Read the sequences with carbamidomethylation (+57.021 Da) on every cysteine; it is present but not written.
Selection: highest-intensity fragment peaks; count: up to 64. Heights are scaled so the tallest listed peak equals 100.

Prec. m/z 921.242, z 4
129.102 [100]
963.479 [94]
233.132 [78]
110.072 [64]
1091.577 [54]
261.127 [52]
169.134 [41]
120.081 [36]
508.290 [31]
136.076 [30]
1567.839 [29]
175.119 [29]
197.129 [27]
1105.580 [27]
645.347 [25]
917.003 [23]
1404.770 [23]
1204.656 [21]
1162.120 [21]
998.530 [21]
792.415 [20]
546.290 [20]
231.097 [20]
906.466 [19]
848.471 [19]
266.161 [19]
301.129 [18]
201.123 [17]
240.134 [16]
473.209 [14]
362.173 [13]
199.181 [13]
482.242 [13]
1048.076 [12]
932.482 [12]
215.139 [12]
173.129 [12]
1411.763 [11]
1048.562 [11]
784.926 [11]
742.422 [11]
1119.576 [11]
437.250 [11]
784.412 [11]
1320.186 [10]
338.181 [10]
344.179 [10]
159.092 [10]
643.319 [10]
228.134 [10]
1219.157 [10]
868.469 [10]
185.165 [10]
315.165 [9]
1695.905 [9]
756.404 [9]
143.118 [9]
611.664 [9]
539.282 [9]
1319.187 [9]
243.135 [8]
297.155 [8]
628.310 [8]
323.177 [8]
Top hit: M(ox)LTELEKALNSIIDVYHKYSLIKGNFHAVYR (confident, 99%)
Modified residues: oxidation on M1
Elemental formula: C169H265N43O47S
Calculated mass: 3680.9389 Da
Cleavages seen: 22 of 30
Taxon: Homo sapiens
Annotation: 963.479 y8 | 233.132 a2 | 110.072 imm. H | 1091.577 y9 | 261.127 b2 | 120.081 imm. F | 508.290 y4 | 136.076 imm. Y | 1567.839 y13 | 175.119 y1 | 197.129 b2-CH4SO | 1105.580 y18 2+ | 645.347 y5 | 917.003 y15 2+ | 1404.770 y12 | 1204.656 y10 | 1162.120 y19 2+ | 998.530 y16 2+ | 792.415 y6 | 546.290 y9 2+ | 231.097 int. TE | 906.466 y7 | 848.471 y14 2+ | 266.161 int. HK | 301.129 int. YH | 201.123 int. SI | 473.209 b4-H2O | 362.173 b3 | 482.242 y8 2+ | 1048.076 y17 2+ | 932.482 b8 | 215.139 int. LT | 173.129 int. SI-CO | 437.250 y3 | 338.181 y2 | 344.179 int. LTE | 228.134 int. LN | 315.165 int. LNS | 611.664 y15 3+ | 1319.187 y22 2+ | 243.135 int. EL | 297.155 int. LNS-H2O | 323.177 y5 2+

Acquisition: Biological source: Homo sapiens. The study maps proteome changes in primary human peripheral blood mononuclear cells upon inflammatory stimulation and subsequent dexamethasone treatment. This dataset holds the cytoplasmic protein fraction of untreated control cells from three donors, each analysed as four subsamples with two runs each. Sample details: material: peripheral blood mononuclear cells; treatment: untreated control; extract: cytoplasmic proteins; method: LC-MS/MS, Q Exactive. The proteins underwent trypsin digestion. Dissociation method: HCD.